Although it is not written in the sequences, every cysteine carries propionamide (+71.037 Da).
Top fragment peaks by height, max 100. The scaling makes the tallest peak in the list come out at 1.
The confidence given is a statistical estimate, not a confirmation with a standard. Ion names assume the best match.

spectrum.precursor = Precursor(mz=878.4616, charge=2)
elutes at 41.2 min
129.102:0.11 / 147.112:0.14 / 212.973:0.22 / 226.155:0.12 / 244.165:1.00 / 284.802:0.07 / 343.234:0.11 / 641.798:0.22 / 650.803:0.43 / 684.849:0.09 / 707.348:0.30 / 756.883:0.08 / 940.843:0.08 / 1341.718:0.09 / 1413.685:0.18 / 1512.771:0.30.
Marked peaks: {"y1": 147.11, "y2": 244.17, "y3": 343.23, "b12++": 650.80, "b13": 1413.69, "b13++": 707.35, "b14": 1512.77, "b14++": 756.88, "y1-H2O": 129.10, "y2-H2O": 226.16, "b12-H2O++": 641.80}
Candidate peptides:
* YGGHGYSHILTNIVPK (prob. 90%)
Mods: none | Chemical formula: C81H122N22O22 | Calculated monoisotopic mass: 1754.9104 Da | Precursor mass error: -1.0 ppm | Share of listed intensity explained: 84% | Bonds covered: 4 of 15 | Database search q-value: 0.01 | From protein: N-acetyltaurine hydrolase (PTER, A6QLJ8) | Location: 308-323 | Species: Bos taurus | Neutral mass: 1754.909 Da | Order not shown by the fragments: Y1-N12

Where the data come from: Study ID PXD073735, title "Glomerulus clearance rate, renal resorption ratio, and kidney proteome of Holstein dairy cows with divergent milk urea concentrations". The sample under study is from Bos taurus. Conditions of this sample: strain: German Holstein; material: kidney cortex and medulla; medium: total mixed ration, 15% crude protein. Protease for the digest: trypsin. Note that the instrument was Q Exactive HF.